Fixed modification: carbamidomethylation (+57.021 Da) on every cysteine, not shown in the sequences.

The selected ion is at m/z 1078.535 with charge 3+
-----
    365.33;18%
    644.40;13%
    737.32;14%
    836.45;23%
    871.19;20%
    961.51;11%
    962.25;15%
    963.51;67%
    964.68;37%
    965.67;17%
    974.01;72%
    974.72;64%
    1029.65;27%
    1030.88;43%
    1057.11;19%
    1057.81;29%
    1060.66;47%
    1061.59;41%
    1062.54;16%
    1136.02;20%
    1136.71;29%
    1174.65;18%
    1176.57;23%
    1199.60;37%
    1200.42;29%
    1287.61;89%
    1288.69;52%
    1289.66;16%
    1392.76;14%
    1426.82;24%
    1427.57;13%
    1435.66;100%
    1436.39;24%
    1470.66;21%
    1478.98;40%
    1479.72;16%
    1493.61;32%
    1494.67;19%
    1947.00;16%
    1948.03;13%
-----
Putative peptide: MQHLNPDPQLIPDQITTDVNPECLVSPR[Label:13C(6)] (fairly high, 90%)
Modifications: a heavy SILAC label on R28 | Backbone bonds with an ion: 10 of 27 | Order taken from the database: M1-D7, P8-L10, P12-I15, T17-D18, V19-N20, P21-E22, C23-V25, P27-R28
Explained peaks:
365.33	y3+ +SPR[Label:13C(6)]
737.32	y6+ +CLV
963.51	y8+ +PE
1176.57	y10+ +VN
1392.76	y12+ +TD
1493.61	y13+ +T
1947.00	y17+
974.01	y17++
1030.88	y18++ +I
1199.60	y21++ +PQL
836.45	b7+
1174.65	b10+ +PQL
1287.61	b11+ +I
644.40	b11++
871.19	b15++
1029.65	b18++ +TTD
1136.02	b20++ +VN
1435.66	b25++
1478.98	b26++ +S
964.68	y8+ M+1
1288.69	b11+ M+1
1494.67	y13+ M+1
1948.03	y17+ M+1

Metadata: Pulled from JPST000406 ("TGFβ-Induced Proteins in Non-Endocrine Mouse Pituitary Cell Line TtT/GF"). This one is from Mus musculus. Digestion of the proteins employed trypsin. Data acquired on LTQ Orbitrap. Fragments were measured at unit resolution, so match them within 0.5 m/z.